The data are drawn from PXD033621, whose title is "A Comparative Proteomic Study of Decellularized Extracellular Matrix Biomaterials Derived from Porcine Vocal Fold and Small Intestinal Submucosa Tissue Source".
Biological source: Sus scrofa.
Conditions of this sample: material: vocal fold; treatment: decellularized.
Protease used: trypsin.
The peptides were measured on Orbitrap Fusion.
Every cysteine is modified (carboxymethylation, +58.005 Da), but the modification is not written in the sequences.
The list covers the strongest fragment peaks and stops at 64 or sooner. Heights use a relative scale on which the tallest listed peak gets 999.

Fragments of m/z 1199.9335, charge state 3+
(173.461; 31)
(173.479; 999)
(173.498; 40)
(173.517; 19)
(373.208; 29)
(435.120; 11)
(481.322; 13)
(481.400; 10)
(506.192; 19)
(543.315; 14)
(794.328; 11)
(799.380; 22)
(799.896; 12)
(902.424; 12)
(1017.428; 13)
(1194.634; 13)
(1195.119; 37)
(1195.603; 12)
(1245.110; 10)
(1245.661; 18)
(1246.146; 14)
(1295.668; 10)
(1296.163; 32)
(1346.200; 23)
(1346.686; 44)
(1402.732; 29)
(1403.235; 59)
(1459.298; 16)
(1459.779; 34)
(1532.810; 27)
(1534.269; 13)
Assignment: CSEGVFLLTTTPRPVIVEPLEQLDDEDGLPEK, very likely, 90%
Modified residues: only the fixed ones; Formula: C158H253N37O56S; Matched intensity: 18%; Cleavages seen: 12 of 31; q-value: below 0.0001; Measured neutral mass: 3596.779 Da
Fragment assignments:
y3 373.208
y5 543.315
y8 902.424
y9 1017.428
y14^2 799.380
y21^2 1194.634
y23^2 1295.668
y24^2 1346.200
y25^2 1402.732
y26^2 1459.298
y27^2 1532.810
b4 435.120
b7 794.328
y25^2 13C 1403.235